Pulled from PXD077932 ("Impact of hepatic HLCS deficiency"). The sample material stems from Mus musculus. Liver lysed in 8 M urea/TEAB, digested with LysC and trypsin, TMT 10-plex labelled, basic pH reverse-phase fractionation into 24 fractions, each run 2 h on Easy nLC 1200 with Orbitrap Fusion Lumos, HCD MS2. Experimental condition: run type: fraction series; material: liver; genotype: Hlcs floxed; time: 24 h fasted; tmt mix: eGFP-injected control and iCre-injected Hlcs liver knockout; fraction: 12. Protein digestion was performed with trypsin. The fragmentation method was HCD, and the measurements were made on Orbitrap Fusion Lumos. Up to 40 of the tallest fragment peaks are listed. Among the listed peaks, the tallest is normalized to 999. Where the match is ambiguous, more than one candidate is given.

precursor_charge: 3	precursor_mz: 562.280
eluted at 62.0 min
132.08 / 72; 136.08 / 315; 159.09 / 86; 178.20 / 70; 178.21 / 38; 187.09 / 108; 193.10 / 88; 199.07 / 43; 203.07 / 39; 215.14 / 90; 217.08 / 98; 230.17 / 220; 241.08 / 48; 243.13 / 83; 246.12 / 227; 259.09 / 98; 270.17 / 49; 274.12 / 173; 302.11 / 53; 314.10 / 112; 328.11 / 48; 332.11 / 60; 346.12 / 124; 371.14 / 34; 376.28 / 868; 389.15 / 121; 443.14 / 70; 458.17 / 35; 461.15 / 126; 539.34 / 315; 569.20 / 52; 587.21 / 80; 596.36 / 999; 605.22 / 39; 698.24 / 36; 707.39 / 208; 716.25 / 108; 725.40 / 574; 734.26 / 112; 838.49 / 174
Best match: SWDSEEILEGYK(tmt)
Certainty: confident
Alternatives: -
Modifications: a TMT 6/10/11-plex tag on K12
Elemental formula: C73[13C]4H114N15[15N]O26
Intensity explained: 92%
Bond coverage: 9 of 11
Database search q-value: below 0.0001
Residues the ladder does not order: S1-W2, S4-E5
Fragment assignments: y1 = 376.28, y2 = 539.34, y2²⁺ = 270.17, y3 = 596.36, y4 = 725.40, y5 = 838.49, b2 = 274.12, b3 = 389.15, b5 = 605.22, b6 = 734.26, y4-H2O = 707.39, b3-H2O = 371.14, b4-H2O = 458.17, b5-H2O = 587.21, b6-H2O = 716.25, a2 = 246.12, int. SE-H2O = 199.07, int. DS = 203.07, int. EI-CO = 215.14, int. SE = 217.08, int. EE-H2O = 241.08, int. EI = 243.13, int. EE = 259.09, int. WD = 302.11, int. DSE-H2O = 314.10, int. SEE-H2O = 328.11, int. DSE = 332.11, int. SEE = 346.12, int. DSEE = 461.15, Y immonium = 136.08, W immonium = 159.09, intact tag = 230.17